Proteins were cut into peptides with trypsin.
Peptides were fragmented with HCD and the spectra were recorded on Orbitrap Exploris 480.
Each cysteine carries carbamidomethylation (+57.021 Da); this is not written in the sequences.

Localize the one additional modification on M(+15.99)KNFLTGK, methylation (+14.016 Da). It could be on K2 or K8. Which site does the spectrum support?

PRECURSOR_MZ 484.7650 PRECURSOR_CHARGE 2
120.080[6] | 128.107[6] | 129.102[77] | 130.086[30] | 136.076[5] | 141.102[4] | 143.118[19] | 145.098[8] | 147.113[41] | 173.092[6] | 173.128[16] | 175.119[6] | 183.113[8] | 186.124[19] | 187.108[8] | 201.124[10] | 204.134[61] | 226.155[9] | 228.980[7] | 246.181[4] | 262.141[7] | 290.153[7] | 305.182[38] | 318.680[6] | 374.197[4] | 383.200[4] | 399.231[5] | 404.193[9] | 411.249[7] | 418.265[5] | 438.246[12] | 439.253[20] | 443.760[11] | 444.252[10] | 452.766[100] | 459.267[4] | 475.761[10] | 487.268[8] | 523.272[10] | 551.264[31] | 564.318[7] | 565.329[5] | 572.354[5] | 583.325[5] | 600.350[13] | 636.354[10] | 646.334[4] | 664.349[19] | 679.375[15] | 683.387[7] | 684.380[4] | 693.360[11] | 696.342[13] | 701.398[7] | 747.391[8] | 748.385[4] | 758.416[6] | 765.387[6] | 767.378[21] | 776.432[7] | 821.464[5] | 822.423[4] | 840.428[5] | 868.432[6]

The peptide is M(+15.99)K(+14.02)NFLTGK, with the modification on K2. Take y1 at 147.113, y2 at 204.134 and y3 at 305.182: this evidence fits K2 and not K8.

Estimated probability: 90%
Fragment assignments: 120.080 F immonium, 129.102 y1-H2O, 130.086 y1-NH3, 147.113 y1, 186.124 y2-H2O, 187.108 y2-NH3, 201.124 y4-NH3++, 204.134 y2, 226.155 b2-CH4SO, 290.153 b2, 305.182 y3, 374.197 b6-H2O++, 383.200 b6++, 404.193 b3, 411.249 y7++, 418.265 y4, 452.766 prec-CH4SO++, 475.761 prec-H2O++, 487.268 b4-CH4SO, 523.272 a4, 551.264 b4, 565.329 y5, 600.350 b5-CH4SO, 636.354 a5, 646.334 b5-H2O, 664.349 b5, 679.375 y6, 701.398 b6-CH4SO, 747.391 b6-H2O, 758.416 b7-CH4SO, 765.387 b6, 822.423 b7